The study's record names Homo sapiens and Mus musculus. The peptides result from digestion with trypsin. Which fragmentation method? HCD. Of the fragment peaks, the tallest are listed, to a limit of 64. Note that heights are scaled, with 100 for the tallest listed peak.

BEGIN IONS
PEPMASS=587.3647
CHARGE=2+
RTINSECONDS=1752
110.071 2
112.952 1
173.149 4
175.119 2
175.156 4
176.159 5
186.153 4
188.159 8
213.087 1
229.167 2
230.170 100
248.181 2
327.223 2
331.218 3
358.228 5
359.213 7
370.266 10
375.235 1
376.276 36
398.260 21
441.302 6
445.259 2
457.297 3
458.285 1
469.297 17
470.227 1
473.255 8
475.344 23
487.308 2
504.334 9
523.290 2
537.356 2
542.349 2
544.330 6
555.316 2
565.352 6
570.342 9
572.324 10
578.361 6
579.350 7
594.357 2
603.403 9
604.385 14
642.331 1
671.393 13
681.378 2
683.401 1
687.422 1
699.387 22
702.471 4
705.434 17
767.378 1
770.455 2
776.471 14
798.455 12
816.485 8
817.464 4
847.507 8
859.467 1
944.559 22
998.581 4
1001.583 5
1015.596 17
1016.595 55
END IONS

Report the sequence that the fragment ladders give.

The precursor's neutral mass is 1172.715 Da, given m/z 587.3647 and charge 2+.

The y series is read from the C-terminus and starts from water plus a proton (19.018):
y1 376.276: +357.258 = K(+229.16)
y2 475.344: +99.068 = V
y3 604.385: +129.041 = E
y4 705.434: +101.049 = T
y5 776.471: +71.037 = A
y6 847.507: +71.036 = A
Remainder from the last y ion to MH+: 326.22 = P with the terminal +229.16

The b-ion series, read from the N-terminus, with a start of 1.007 (one proton):
b1 327.223: +326.216 = P with the terminal +229.16
b2 398.260: +71.037 = A
b3 469.297: +71.037 = A
b4 570.342: +101.045 = T
b5 699.387: +129.045 = E
b6 798.455: +99.068 = V
Last b ion to MH+ minus water: 357.26 = K(+229.16)

The match is the peptide [+229.1629]-PAATEVK[+229.1629]. Its calculated mass is 1172.717 Da.

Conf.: very high, 99%
Peak identities: 230.17 is cleaved tag | 327.22 is b(1) | 370.27 is a(2) | 376.28 is y(1) | 398.26 is b(2) | 441.30 is a(3) | 469.30 is b(3) | 475.34 is y(2) | 542.35 is a(4) | 570.34 is b(4) | 578.36 is precursor-H2O^2+ | 604.39 is y(3) | 671.39 is a(5) | 681.38 is b(5)-H2O | 687.42 is y(4)-H2O | 699.39 is b(5) | 705.43 is y(4) | 776.47 is y(5) | 798.46 is b(6) | 847.51 is y(6)